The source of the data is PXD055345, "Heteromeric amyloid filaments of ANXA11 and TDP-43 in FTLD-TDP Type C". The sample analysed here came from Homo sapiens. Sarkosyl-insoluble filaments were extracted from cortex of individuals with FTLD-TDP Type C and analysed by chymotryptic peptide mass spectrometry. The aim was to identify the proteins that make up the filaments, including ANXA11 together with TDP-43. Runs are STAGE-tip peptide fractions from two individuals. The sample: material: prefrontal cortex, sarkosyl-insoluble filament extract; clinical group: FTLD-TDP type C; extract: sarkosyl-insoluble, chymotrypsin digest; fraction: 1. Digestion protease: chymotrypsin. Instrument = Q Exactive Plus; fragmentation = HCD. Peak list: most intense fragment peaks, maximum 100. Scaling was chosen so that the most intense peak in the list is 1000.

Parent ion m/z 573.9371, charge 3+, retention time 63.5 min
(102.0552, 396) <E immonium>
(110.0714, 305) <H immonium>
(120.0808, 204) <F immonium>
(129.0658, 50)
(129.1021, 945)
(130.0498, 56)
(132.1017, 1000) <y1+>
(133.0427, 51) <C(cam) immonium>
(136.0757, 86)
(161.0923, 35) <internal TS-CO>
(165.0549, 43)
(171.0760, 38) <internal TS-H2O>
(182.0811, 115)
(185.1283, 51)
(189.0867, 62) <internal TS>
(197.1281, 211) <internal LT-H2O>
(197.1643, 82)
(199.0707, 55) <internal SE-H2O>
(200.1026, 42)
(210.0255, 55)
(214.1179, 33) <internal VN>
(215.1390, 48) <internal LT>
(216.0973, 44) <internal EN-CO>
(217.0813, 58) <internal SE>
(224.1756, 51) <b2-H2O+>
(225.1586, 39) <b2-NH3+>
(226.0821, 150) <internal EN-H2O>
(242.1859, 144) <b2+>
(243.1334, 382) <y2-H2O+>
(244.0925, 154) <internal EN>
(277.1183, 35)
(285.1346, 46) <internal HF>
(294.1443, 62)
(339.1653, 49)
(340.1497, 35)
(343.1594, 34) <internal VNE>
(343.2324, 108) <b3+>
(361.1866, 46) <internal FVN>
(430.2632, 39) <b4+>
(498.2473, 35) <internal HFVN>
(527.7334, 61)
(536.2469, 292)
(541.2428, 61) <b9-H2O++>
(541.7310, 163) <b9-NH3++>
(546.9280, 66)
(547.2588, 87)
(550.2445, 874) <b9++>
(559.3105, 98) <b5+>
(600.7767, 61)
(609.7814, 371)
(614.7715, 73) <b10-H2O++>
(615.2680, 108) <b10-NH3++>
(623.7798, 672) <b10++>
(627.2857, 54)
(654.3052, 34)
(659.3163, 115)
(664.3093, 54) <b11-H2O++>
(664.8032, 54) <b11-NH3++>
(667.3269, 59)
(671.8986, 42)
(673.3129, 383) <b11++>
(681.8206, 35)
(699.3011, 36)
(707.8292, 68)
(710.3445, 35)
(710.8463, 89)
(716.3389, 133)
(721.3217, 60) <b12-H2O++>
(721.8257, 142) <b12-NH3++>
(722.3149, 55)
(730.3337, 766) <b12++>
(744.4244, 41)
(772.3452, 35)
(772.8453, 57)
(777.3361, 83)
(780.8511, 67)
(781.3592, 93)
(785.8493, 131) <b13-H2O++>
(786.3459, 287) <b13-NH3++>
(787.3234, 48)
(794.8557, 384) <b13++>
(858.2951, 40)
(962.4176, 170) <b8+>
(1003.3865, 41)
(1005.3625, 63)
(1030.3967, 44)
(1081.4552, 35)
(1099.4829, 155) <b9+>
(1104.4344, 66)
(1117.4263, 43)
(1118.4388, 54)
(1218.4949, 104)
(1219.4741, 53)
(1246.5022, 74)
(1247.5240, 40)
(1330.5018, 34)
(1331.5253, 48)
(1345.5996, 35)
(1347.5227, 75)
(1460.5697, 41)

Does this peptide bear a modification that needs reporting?
Yes, carbamidomethylation on C7.

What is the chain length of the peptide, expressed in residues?
Length: 14 residues.

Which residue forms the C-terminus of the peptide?
Leucine or isoleucine, written L/I.

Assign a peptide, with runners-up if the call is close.
- KLTSENC[+57.0215]EHFVNEL (almost certain)

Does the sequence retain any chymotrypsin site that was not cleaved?
Yes; the enzyme missed 2, after L2 and F10.

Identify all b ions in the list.
b2, b3, b4, b5, b8, b9, b10, b11, b12 and b13.